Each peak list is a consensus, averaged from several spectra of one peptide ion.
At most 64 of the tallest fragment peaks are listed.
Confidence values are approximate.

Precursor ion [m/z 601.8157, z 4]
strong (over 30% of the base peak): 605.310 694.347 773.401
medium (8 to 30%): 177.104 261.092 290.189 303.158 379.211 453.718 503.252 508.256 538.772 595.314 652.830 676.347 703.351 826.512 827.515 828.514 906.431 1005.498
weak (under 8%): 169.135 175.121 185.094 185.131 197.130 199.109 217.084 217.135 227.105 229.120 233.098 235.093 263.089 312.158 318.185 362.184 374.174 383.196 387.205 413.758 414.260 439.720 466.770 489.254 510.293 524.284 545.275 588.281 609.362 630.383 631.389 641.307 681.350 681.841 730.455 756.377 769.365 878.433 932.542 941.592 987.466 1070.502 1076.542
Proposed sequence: (+57.02)-FIGHEQHVALDTLLPAPEFGR
Assignment confidence: likely
Other possibilities: FIGH(+57.02)EQHVALDTLLPAPEFGR, long shot
The peaks do not settle the modification site.
Peak labels under the best match:
- 175.121: y1
- 379.211: y3
- 508.256: y4
- 605.310: y5
- 303.158: y5++
- 676.347: y6
- 773.401: y7
- 387.205: y7++
- 318.185: b2
- 641.307: b5
- 769.365: b6
- 906.431: b7
- 453.718: b7++
- 1005.498: b8
- 503.252: b8++
- 1076.542: b9
- 538.772: b9++
- 595.314: b10++
- 652.830: b11++
- 703.351: b12++
- 362.184: y3-NH3
- 588.281: y5-NH3
- 756.377: y7-NH3
- 694.347: b12-H2O++
- 177.104: a1
- 290.189: a2
- 878.433: a7
- 185.131: int AL
- 199.109: int PE-CO
- 217.084: int DT
- 227.105: int PE
- 229.120: int LD
- 374.174: int PEF

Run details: The sample material stems from Escherichia coli. Acquired with HCD fragmentation.